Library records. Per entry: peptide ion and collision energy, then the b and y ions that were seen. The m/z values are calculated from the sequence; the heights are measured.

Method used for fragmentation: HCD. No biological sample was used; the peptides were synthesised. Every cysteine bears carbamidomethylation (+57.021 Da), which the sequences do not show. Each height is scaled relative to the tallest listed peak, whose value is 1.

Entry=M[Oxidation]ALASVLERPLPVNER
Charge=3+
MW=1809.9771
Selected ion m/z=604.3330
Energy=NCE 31
175.1190=0.04 <y1>
219.0798=0.24 <b2>
332.1638=0.20 <b3>
403.2010=0.02 <b4>
490.7854=0.05 <y8++>
555.3067=0.03 <y9++>
611.8488=0.12 <y10++>
614.3256=0.04 <y5>
661.3830=0.11 <y11++>
704.8990=0.46 <y12++>
740.4175=1.00 <y13++>
796.9596=0.67 <y14++>
824.4625=0.06 <y7>
832.4781=0.18 <y15++>

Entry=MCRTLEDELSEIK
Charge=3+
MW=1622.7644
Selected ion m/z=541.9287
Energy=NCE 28
147.1128=0.19 <y1>
260.1969=0.19 <y2>
396.1806=0.05 <b6++>
453.6940=0.17 <b7++>
476.2715=0.35 <y4>
518.2153=0.15 <b8++>
549.2272=0.07 <b4>
589.3555=0.38 <y5>
662.3113=0.18 <b5>
666.8539=0.17 <y11++>
718.3981=0.08 <y6>
746.8692=1.00 <y12++>
791.3539=0.17 <b6>
833.4251=0.41 <y7>
906.3808=0.06 <b7>
962.4677=0.07 <y8>
1035.4233=0.24 <b8>

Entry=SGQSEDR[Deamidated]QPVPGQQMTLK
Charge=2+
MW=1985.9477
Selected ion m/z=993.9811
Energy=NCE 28
147.1128=0.03 <y1>
273.1194=0.10 <b3>
360.1514=0.03 <b4>
361.2445=0.03 <y3>
489.1940=0.08 <b5>
492.2850=0.03 <y4>
604.2209=0.08 <b6>
620.3436=0.03 <y5>
761.3060=0.08 <b7>
889.3646=0.07 <b8>
902.4764=1.00 <y8>
1001.5448=0.03 <y9>
1085.4858=0.04 <b10>
1098.5975=0.49 <y10>
1226.6561=0.03 <y11>

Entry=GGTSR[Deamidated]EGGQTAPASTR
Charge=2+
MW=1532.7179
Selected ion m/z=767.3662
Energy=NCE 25
175.1190=0.05 <y1>
216.0979=0.02 <b3>
276.1666=0.05 <y2>
303.1299=0.03 <b4>
363.1987=0.08 <y3>
434.2358=0.03 <y4>
460.2150=0.06 <b5>
531.2885=1.00 <y5>
589.2576=0.06 <b6>
602.3256=0.21 <y6>
616.3049=0.06 <y12++>
646.2791=0.02 <b7>
659.8209=0.06 <y13++>
703.3734=0.22 <y7>
710.3448=0.03 <y14++>
888.4534=0.09 <y9>
932.4068=0.05 <b10>
945.4749=0.34 <y10>
1003.4439=0.18 <b11>
1074.5175=0.26 <y11>
1171.5338=0.02 <b13>
1231.6025=0.02 <y12>
1258.5658=0.01 <b14>

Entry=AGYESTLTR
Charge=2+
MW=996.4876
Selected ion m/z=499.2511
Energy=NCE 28
129.0659=0.07 <b2>
175.1190=0.06 <y1>
276.1666=0.08 <y2>
292.1292=0.17 <b3>
389.2507=0.11 <y3>
421.1718=0.07 <b4>
435.2218=0.14 <y7++>
463.7325=0.01 <y8++>
490.2984=0.22 <y4>
577.3304=1.00 <y5>
706.3730=0.74 <y6>
869.4363=0.14 <y7>
926.4578=0.16 <y8>

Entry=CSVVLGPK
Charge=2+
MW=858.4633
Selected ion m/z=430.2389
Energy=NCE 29
147.1128=0.08 <y1>
244.1656=0.29 <y2>
248.0699=0.25 <b2>
301.1870=0.71 <y3>
347.1384=0.15 <b3>
414.2711=0.63 <y4>
446.2068=0.06 <b4>
513.3395=0.86 <y5>
612.4079=1.00 <y6>
699.4399=0.77 <y7>

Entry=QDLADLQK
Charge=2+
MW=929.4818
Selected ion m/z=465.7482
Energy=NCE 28
147.1128=0.33 <y1>
244.0928=0.18 <b2>
275.1714=0.20 <y2>
344.2054=0.09 <y6++>
357.1768=0.09 <b3>
388.2554=0.38 <y3>
428.2140=0.04 <b4>
503.2824=0.72 <y4>
543.2409=0.03 <b5>
574.3195=1.00 <y5>
656.3250=0.01 <b6>
687.4036=0.46 <y6>
784.3835=0.01 <b7>
802.4305=0.21 <y7>

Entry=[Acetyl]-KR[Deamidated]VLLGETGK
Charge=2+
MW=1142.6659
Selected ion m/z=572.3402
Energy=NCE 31
147.1128=0.13 <y1>
171.1128=0.38 <b1>
204.1343=0.12 <y2>
305.1819=0.23 <y3>
328.1979=0.15 <b2>
359.2107=0.06 <y7++>
427.2664=0.07 <b3>
434.2245=0.04 <y4>
487.2875=0.05 <y9++>
491.2460=0.51 <y5>
604.3301=0.54 <y6>
717.4141=0.81 <y7>
816.4825=1.00 <y8>
973.5677=0.13 <y9>

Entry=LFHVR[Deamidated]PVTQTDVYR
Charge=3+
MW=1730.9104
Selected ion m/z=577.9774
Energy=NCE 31
175.1190=0.15 <y1>
261.1598=0.03 <b2>
327.1663=0.05 <y5++>
327.6897=0.06 <b5++>
338.1823=0.17 <y2>
376.2161=0.08 <b6++>
391.1956=0.03 <y6++>
398.2187=0.37 <b3>
425.7503=0.06 <b7++>
437.2507=0.41 <y3>
441.7194=0.02 <y7++>
476.2742=0.05 <b8++>
497.2871=0.33 <b4>
539.7800=0.07 <y9++>
552.2776=0.48 <y4>
653.3253=1.00 <y5>
751.4250=0.02 <b6>
781.3839=0.54 <y6>
850.4934=0.12 <b7>
882.4316=0.79 <y7>
951.5411=0.03 <b8>
981.5000=0.03 <y8>
1078.5527=0.06 <y9>

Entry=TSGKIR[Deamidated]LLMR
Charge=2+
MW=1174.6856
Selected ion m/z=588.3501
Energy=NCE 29
175.1190=0.20 <y1>
189.0870=0.13 <b2>
306.1594=0.21 <y2>
374.2034=0.33 <b4>
401.7520=0.02 <y6++>
419.2435=0.27 <y3>
465.7995=0.19 <y7++>
487.2875=0.48 <b5>
494.3102=0.63 <y8++>
532.3276=0.62 <y4>
537.8262=0.48 <y9++>
644.3726=0.08 <b6>
689.4127=0.75 <y5>
757.4567=0.11 <b7>
802.4968=1.00 <y6>
870.5407=0.06 <b8>
930.5917=0.03 <y7>
987.6132=0.36 <y8>
1001.5812=0.04 <b9>

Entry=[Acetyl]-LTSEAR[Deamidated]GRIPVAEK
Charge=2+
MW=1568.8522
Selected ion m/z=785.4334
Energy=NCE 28
147.1128=0.63 <y1>
257.1496=0.30 <b2>
276.1554=0.47 <y2>
344.1816=0.09 <b3>
347.1925=0.89 <y3>
473.2242=0.30 <b4>
543.3137=1.00 <y5>
544.2613=0.11 <b5>
549.3250=0.26 <y10++>
656.3978=0.10 <y6>
657.3622=0.27 <y12++>
707.8860=0.56 <y13++>
812.4988=0.10 <y7>
869.5203=0.79 <y8>
914.4690=0.28 <b8>
1026.6055=0.13 <y9>
1027.5531=0.94 <b9>
1097.6426=0.28 <y10>
1223.6743=0.48 <b11>
1294.7114=0.40 <b12>
1423.7540=0.38 <b13>